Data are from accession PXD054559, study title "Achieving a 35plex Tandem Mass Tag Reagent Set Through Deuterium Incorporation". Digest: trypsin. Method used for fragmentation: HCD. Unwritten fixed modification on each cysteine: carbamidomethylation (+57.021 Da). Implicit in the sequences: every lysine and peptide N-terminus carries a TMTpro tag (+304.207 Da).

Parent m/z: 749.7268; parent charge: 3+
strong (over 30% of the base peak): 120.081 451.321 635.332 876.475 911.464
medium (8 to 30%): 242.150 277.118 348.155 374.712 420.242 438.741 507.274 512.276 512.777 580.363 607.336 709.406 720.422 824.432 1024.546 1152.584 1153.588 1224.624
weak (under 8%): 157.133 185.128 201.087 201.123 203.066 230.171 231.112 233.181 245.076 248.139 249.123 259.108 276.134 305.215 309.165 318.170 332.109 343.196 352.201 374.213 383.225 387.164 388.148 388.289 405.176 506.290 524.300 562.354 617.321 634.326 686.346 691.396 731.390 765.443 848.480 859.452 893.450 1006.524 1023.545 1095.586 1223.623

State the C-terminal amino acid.
Lysine (K).

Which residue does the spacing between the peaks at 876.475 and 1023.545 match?
That is a gap of 147.070, so it matches phenylalanine (F) (residue mass 147.068).

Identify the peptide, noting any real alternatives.
DSQLQFEAISDEEK
Chance of being right: 0.99

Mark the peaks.
451.321 is y1 +K, 580.363 is y2 +E, 709.406 is y3 +E, 824.432 is y4 +D, 911.464 is y5 +S, 1024.546 is y6 +I, 512.777 is y6++, 1095.586 is y7 +A, 1224.624 is y8 +E, 686.346 is y9++ +F, 420.242 is b1 +D, 507.274 is b2 +S, 635.332 is b3 +Q, 876.475 is b5 +LQ, 1023.545 is b6 +F, 1152.584 is b7 +E, 1223.623 is b8 +A, 562.354 is y2-H2O, 691.396 is y3-H2O, 893.450 is y5-H2O, 617.321 is b3-H2O, 731.390 is b4-NH3, 859.452 is b5-NH3, 1006.524 is b6-NH3, 607.336 is a3, 848.480 is a5, 157.133 is int AI-CO, 185.128 is int AI, 201.087 is int EA, 201.123 is int IS, 203.066 is int SD, 242.150 is int QL, 245.076 is int DE, 248.139 is int QF-CO, 249.123 is int FE-CO, 259.108 is int FE-H2O, 276.134 is int QF, 277.118 is int FE, 332.109 is int SDE, 348.155 is int FEA, 387.164 is int QFE-H2O, 405.176 is int QFE, 120.081 is imm F, 305.215 is tag ion, 1153.588 is b7 isotope

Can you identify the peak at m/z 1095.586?
The peak at m/z 1095.586 belongs to y7, i.e. the last 7 residues (AISDEEK), charge 1+.

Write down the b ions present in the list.
b1, b2, b3, b5, b6, b7 and b8.

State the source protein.
DNA primase large subunit (PRIM2, P49643), residues 146 to 159.

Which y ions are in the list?
y1, y2, y3, y4, y5, y6, y7, y8 and y9.